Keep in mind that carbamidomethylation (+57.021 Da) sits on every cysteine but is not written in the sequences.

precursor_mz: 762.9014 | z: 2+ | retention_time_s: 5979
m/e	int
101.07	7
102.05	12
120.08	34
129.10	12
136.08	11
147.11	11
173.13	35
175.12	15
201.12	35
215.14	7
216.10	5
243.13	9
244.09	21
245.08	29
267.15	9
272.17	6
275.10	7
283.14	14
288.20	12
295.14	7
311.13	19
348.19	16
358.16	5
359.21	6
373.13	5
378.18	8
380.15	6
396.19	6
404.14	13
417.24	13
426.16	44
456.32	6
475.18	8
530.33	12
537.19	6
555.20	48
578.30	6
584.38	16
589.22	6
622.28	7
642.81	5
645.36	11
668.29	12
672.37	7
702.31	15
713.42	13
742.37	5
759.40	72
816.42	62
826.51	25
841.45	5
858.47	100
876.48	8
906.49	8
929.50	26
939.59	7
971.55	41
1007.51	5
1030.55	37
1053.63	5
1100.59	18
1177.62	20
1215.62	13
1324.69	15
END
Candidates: {"TVFFTIGSAELSPR": "highly likely, 90%"}
Mods: none
Bond coverage: 10 of 13
Residues the ladder does not order: T1-V2, A9-L11
Annotation:
102.05: Imm-E
120.08: Imm-F
173.13: a2
175.12: y1
201.12: b2
216.10: internal GSA
272.17: y2
348.19: b3
359.21: y3
378.18: internal FFT-H2O
396.19: internal FFT
578.30: b5-H2O
672.37: y6
742.37: y7-NH3
759.40: y7
816.42: y8
929.50: y9
1030.55: y10
1177.62: y11
1324.69: y12

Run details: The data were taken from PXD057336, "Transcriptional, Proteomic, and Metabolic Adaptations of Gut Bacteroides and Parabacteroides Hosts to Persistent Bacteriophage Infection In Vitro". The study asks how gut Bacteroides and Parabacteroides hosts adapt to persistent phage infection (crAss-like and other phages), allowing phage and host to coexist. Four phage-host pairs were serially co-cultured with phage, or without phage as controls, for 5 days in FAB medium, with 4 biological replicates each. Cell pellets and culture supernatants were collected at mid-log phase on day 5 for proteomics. Digestion protease: trypsin. Fragmentation was carried out by HCD, with Orbitrap Exploris 480 as the instrument.